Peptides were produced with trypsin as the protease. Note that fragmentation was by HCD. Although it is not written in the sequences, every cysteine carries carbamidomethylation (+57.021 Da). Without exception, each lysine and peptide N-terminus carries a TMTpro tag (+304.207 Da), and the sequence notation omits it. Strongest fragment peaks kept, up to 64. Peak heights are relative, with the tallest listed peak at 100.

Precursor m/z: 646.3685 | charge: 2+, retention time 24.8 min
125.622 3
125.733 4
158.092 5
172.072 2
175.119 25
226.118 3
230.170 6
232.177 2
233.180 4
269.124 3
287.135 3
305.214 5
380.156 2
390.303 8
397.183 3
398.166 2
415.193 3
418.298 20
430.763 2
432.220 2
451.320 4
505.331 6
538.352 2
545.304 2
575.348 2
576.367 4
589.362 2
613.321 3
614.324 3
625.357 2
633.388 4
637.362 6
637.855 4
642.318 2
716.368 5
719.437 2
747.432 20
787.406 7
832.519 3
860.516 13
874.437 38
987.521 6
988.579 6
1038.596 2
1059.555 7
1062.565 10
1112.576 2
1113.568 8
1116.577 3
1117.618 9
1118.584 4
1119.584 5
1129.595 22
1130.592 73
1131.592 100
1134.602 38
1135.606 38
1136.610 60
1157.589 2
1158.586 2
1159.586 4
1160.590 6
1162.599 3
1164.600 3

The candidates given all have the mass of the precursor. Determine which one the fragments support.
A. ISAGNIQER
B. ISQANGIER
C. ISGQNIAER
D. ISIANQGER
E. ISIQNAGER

Answer: A (ISAGNIQER).

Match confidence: 99%
Ions assigned:
mz,ion
158.092,y1-NH3
175.119,y1
287.135,y2-NH3
305.214,intact tag
390.303,a1
415.193,y3-NH3
418.298,b1
432.220,y3
505.331,b2
545.304,y4
576.367,b3
633.388,b4
637.362,precursor-H2O^2
637.855,precursor-NH3^2
642.318,y5-NH3
716.368,y6
719.437,a5
747.432,b5
787.406,y7
832.519,a6
860.516,b6
874.437,y8
988.579,b7
1117.618,b8